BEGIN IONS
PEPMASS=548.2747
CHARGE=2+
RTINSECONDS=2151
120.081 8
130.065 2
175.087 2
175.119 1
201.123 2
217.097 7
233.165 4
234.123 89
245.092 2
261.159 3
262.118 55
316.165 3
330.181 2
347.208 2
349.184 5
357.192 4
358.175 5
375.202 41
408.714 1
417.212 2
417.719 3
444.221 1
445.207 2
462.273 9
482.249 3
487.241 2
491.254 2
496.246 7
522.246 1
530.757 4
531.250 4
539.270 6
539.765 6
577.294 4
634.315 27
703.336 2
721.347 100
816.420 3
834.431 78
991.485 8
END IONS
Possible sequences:
* NFLSGDLSSR - confident
Chemical formula: C46H74N14O17
Precursor mass error: -0.7 ppm
Explained intensity: 90%
Cleavages seen: 7 of 9
Observed mass: 1094.535 Da
Identified fragments:
m/z 120.081: F immonium
m/z 175.119: y1
m/z 201.123: int(LS)
m/z 233.165: int(FL-CO)
m/z 234.123: a2
m/z 245.092: b2-NH3
m/z 261.159: int(FL)
m/z 262.118: b2
m/z 347.208: a3
m/z 349.184: y3
m/z 357.192: b3-H2O
m/z 358.175: b3-NH3
m/z 375.202: b3
m/z 408.714: y8-H2O^2
m/z 417.719: y8^2
m/z 444.221: b4-H2O
m/z 445.207: b4-NH3
m/z 482.249: y9-H2O^2
m/z 491.254: y9^2
m/z 539.270: parent-H2O^2
m/z 539.765: parent-NH3^2
m/z 577.294: y5
m/z 634.315: y6
m/z 703.336: y7-H2O
m/z 721.347: y7
m/z 816.420: y8-H2O
m/z 834.431: y8

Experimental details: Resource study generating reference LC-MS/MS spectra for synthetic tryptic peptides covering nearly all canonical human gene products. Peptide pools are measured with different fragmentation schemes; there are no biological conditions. Experimental condition: run type: standard. The data were collected using HCD fragmentation. The peptides are synthetic standards.